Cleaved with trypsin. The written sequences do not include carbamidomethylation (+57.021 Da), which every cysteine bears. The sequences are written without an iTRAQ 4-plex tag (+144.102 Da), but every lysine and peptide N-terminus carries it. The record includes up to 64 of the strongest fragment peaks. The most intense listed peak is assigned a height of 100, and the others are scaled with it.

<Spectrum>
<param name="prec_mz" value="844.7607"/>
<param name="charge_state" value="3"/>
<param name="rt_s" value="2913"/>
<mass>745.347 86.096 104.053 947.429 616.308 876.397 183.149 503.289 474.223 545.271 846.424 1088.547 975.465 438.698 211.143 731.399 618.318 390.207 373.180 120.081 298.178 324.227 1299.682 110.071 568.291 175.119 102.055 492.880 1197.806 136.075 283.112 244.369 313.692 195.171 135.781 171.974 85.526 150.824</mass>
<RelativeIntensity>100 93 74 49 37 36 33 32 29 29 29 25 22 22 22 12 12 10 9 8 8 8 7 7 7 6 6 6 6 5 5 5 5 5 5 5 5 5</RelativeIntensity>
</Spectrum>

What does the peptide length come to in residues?
Peptide length = 23 residues.

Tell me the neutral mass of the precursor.
2531.260 Da. Working: subtract the proton mass 1.00728 from the m/z, then multiply by 3.

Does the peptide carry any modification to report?
None to report.

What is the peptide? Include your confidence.
1. AEEAAEMAISSPLLEDIDLSGAR, almost certain

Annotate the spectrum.
86.096,immonium L/I
102.055,immonium E
104.053,immonium M
175.119,y1
183.149,int PL-28
211.143,int PL
324.227,int PLL
373.180,y4-17
390.207,y4
474.223,b3
503.289,y5
545.271,b4
568.291,int PLLED
616.308,b5
618.318,y6
731.399,y7
745.347,b6
846.424,y8
876.397,b7
947.429,b8
975.465,y9
1088.547,y10

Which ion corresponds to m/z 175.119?
That peak, m/z 175.119, is y1: the last residue (R), charge 1+.

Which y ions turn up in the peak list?
y1, y4, y5, y6, y7, y8, y9 and y10.

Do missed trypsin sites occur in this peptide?
None present.

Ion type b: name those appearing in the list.
b3, b4, b5, b6, b7 and b8.